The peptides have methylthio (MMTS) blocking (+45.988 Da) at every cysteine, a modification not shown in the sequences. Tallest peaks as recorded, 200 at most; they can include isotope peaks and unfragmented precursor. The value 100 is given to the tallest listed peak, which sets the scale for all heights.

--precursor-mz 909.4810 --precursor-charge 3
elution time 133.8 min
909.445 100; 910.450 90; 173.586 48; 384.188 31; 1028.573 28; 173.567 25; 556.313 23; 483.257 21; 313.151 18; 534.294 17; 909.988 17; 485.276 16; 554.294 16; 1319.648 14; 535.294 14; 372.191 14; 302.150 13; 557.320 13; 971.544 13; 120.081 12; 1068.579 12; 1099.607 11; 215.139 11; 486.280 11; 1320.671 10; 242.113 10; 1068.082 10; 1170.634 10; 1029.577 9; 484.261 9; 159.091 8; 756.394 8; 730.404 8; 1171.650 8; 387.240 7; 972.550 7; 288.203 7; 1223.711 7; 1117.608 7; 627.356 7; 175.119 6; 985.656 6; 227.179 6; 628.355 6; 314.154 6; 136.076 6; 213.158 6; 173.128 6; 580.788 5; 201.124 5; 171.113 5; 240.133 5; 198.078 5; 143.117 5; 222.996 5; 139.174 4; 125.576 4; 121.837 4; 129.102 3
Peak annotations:
384.188: b(4)
1028.573: y(10)
483.257: b(5)
313.151: b(3)
554.294: b(6)
1319.648: y(13)
971.544: y(9)
1099.607: y(11)
242.113: b(2)
1170.634: y(12)
1029.577: y(10) M+1
484.261: b(5) M+1
730.404: y(6)
972.550: y(9) M+1
288.203: y(2)
175.119: y(1)
314.154: b(3) M+1
First choice: (ac)-AQAAVAVAEVTQLLCAAGGALELAELR (confident)
Theoretical neutral mass: 2725.4143 Da | Protein match: Protein mono-ADP-ribosyltransferase PARP12 (Parp12, Q8BZ20) | Organism: Mus musculus | Observed mass: 2725.421 Da

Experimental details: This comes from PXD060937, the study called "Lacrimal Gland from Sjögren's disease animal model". Organism of origin: Mus musculus. Experimental condition: material: lacrimal gland; strain: NOR/LtJ (NOD-derived); health: Sjögren's disease model (dry eye); time: 38 weeks of age; extract: urea lysate, S-Trap tryptic digest. For digestion, trypsin was used. Mass spectrometer Orbitrap Fusion ETD, fragmentation HCD.